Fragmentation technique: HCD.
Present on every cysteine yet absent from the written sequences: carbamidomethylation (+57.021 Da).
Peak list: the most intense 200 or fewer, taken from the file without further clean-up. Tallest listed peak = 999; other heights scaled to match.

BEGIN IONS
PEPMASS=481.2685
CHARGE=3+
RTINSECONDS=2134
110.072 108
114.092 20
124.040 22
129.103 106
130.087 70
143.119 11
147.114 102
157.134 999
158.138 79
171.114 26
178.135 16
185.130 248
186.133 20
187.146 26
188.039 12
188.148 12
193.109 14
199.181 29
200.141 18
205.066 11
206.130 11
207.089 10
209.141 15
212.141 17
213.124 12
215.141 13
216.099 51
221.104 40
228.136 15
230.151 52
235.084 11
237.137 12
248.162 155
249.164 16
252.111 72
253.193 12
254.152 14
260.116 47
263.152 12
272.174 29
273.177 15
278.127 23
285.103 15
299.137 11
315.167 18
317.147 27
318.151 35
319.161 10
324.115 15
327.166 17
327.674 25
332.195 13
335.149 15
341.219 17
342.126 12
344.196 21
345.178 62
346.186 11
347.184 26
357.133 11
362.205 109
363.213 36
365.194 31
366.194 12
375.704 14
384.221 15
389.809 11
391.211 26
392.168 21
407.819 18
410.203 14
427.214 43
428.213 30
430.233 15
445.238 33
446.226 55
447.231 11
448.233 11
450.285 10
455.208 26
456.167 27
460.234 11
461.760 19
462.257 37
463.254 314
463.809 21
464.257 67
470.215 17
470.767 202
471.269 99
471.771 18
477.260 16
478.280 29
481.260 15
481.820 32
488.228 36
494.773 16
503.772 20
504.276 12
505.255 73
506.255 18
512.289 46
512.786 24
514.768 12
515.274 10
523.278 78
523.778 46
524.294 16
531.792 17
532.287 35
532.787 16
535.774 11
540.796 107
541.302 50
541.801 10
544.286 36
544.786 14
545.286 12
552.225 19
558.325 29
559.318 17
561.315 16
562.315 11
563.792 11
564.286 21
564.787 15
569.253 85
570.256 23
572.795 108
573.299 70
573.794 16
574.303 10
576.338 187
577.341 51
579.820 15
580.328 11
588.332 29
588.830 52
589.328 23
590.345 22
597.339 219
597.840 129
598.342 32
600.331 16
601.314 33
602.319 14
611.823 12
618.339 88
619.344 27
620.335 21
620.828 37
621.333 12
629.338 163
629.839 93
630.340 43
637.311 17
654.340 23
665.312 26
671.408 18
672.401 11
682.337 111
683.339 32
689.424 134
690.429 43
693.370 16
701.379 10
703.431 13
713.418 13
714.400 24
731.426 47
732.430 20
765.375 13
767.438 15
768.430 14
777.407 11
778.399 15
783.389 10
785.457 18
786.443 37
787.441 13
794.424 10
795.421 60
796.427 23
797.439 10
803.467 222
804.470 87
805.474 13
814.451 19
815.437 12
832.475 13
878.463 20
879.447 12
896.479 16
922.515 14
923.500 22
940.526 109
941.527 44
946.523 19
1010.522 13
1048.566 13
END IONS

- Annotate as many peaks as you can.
  y(1) = 147.114; y(2) = 248.162; y(3) = 362.205; y(4) = 463.254; y(5) = 576.338; y(6) = 689.424; y(7) = 803.467; y(8) = 940.526; y(8)²⁺ = 470.767; y(9)²⁺ = 544.286; y(10)²⁺ = 572.795; y(11)²⁺ = 629.338; b(2) = 185.130; b(10)²⁺ = 540.796; y(1)-H2O = 129.103; y(1)-NH3 = 130.087; y(2)-H2O = 230.151; y(3)-H2O = 344.196; y(3)-NH3 = 345.178; y(4)-NH3 = 446.226; y(5)-H2O = 558.325; y(6)-H2O = 671.408; y(6)-NH3 = 672.401; y(7)-H2O = 785.457; y(7)-NH3 = 786.443; y(8)-H2O = 922.515; y(8)-NH3 = 923.500; y(8)-H2O²⁺ = 461.760; y(8)-NH3²⁺ = 462.257; y(9)-CH4SO²⁺ = 512.289; y(9)-NH3²⁺ = 535.774; y(10)-H2O²⁺ = 563.792; y(10)-NH3²⁺ = 564.286; y(11)-CH4SO²⁺ = 597.339; y(11)-H2O²⁺ = 620.335; y(11)-NH3²⁺ = 620.828; b(10)-H2O²⁺ = 531.792; b(10)-NH3²⁺ = 532.287; a(2) = 157.134; internal LG-CO = 143.119; internal LG = 171.114; internal IT-CO = 187.146; internal NL-CO = 200.141; internal GM(ox) = 205.066; internal IT = 215.141; internal TN = 216.099; internal NL = 228.136; internal HN = 252.111; internal M(ox)H = 285.103; internal TNT-H2O = 299.137; internal TNT = 317.147; internal LGM(ox) = 318.151; internal NLI = 341.219; internal GM(ox)H = 342.126; internal HNL = 365.194; internal ITNT = 430.233; internal LGM(ox)H = 455.208; internal GM(ox)HN = 456.167; internal HNLI = 478.280; imm(H) = 110.072; a(2) 13C = 158.138; b(2) 13C = 186.133; y(2) 13C = 249.164; internal HNL 13C = 366.194; y(4)-NH3 13C = 447.231; y(4) 13C = 464.257; y(8)²⁺ 13C = 471.269; y(8)²⁺ 13C2 = 471.771; y(9)-CH4SO²⁺ 13C = 512.786; b(10)-NH3²⁺ 13C = 532.787; b(10)²⁺ 13C = 541.302; b(10)²⁺ 13C2 = 541.801; y(9)²⁺ 13C = 544.786; y(9)²⁺ 13C2 = 545.286; y(10)-NH3²⁺ 13C = 564.787; y(10)²⁺ 13C = 573.299; y(5) 13C = 577.341; y(11)-CH4SO²⁺ 13C = 597.840; y(11)-CH4SO²⁺ 13C2 = 598.342; y(11)-NH3²⁺ 13C = 621.333; y(11)²⁺ 13C = 629.839; y(11)²⁺ 13C2 = 630.340; y(6) 13C = 690.429; y(7)-NH3 13C = 787.441; y(7) 13C = 804.470; y(7) 13C2 = 805.474; y(8) 13C = 941.527

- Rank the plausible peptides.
  AILGM(ox)HNLITNTK
How sure: 99%
Next best: none found

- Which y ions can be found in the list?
  y1, y2, y3, y4, y5, y6, y7, y8, y9, y10 and y11.

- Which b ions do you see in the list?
  b2 and b10.